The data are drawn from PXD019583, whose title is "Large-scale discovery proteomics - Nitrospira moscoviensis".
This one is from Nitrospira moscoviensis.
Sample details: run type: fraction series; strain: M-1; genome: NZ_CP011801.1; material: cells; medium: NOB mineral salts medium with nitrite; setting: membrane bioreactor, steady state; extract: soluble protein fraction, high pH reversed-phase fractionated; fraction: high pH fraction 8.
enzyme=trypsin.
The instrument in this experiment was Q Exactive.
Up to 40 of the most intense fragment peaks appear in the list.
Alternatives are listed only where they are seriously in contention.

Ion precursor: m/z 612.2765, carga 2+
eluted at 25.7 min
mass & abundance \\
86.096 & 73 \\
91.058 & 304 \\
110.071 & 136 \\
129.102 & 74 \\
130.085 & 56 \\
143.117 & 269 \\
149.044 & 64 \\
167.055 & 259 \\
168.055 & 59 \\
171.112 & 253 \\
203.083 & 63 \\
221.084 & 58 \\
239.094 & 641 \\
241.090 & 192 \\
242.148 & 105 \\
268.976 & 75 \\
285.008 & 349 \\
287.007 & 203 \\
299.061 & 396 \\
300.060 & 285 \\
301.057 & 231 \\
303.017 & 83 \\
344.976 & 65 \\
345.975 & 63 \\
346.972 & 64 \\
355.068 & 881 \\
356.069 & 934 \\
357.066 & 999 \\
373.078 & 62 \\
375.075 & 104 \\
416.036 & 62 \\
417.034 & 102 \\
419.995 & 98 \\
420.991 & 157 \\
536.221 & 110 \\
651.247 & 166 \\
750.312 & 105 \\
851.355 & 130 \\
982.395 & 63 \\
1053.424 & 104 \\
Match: AVAMTVDC[+57.0215]NSR
Certainty: 99%
Mods: carbamidomethylation on C8; Chemical formula: C47H82N16O18S2; Precursor error: -4.1 ppm; Explained intensity: 15%; From protein: Phosphoribosylformylglycinamidine synthase subunit PurL (purL, A0A0K2G9U4); Location: 448-458
Fragment matches:
ion	m/z
y4	536.221
y5	651.247
y6	750.312
y7	851.355
y8	982.395
y9	1053.424
b2	171.112
b3	242.148
a2	143.117